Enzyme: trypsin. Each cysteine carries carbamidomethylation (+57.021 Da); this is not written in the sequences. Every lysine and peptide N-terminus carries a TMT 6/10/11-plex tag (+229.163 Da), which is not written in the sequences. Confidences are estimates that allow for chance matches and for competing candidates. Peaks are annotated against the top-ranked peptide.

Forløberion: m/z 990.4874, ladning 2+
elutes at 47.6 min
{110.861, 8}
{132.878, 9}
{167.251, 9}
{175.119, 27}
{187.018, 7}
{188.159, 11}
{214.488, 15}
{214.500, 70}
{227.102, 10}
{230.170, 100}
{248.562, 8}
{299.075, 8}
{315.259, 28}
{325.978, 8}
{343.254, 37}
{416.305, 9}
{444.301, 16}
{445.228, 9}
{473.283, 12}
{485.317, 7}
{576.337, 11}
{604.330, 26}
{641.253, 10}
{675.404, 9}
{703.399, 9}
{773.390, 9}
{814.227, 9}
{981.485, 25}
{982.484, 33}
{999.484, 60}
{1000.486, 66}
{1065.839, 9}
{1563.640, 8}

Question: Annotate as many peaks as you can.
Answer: {"175.12": "y1+", "230.17": "cleaved tag", "315.26": "a1+", "343.25": "b1+", "416.31": "a2+", "444.30": "b2+", "473.28": "y4+", "576.34": "a3+", "604.33": "b3+", "641.25": "internal PENGEN", "675.40": "a4+", "703.40": "b4+", "773.39": "y7+", "981.49": "b6+", "999.48": "y9+", "1000.49": "y9+ iso1"}

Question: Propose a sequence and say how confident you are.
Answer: ITCVYDPENGENIAR
ID confidence: firm
Not ruled out: -

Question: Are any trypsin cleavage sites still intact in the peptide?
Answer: Zero missed sites.